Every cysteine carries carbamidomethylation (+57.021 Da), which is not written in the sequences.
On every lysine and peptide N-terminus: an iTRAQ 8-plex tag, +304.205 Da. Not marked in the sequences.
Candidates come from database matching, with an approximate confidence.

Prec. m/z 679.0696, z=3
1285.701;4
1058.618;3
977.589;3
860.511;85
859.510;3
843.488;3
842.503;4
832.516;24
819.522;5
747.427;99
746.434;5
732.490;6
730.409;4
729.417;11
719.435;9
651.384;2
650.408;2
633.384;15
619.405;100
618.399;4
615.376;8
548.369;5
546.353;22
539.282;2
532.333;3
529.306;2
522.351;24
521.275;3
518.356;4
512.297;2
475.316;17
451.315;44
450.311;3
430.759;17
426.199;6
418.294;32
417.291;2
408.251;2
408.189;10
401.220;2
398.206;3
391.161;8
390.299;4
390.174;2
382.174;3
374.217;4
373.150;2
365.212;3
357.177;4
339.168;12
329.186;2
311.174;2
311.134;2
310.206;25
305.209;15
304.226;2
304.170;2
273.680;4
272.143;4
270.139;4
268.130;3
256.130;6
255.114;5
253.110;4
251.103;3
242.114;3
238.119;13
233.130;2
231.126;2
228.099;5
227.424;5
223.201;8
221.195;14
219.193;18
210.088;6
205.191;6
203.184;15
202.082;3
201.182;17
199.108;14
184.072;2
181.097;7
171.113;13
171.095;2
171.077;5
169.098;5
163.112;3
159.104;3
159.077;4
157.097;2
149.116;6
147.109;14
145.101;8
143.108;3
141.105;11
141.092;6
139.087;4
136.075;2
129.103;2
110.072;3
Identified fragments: AS internal (159.077) | PA internal (169.098) | PT-CO internal (171.113) | PT-H2O internal (181.097) | SN-H2O internal (184.072) | PT internal (199.108) | SN internal (202.082) | PTG-H2O internal (238.119) | PTG internal (256.130) | tag ion (305.209) | y3++ (310.206) | PTGT internal (357.177) | a1+ (390.299) | b1+ (418.294) | y1+ (451.315) | b2+ (475.316) | a3+ (518.356) | y2+ (522.351) | b3+ (546.353) | b4-H2O+ (615.376) | y3+ (619.405) | b4+ (633.384) | a5+ (719.435) | b5-H2O+ (729.417) | y4+ (732.490) | b5+ (747.427) | y5+ (819.522) | a6+ (832.516) | b6-H2O+ (842.503) | b6-NH3+ (843.488) | b6+ (860.511) | y7+ (977.589) | b8+ (1058.618) | b11-H2O+ (1285.701)
Candidate: LGASNLPTGTSLPAK (confidence 99%)
PTMs: only the fixed ones
Calculated mass: 2034.1935 Da
Error: -3.2 ppm
Intensity explained: 66%
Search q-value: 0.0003
Measured neutral mass: 2034.187 Da
Residues the ladder does not order: P7-T8, G9-T10

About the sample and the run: This one is from Capra hircus. Experimental condition: strain: Anhui white goat; material: ovary; itraq mix: prepubertal and pubertal ovaries. Proteins were digested with trypsin. The mass spectrometer used for acquisition was Q Exactive HF.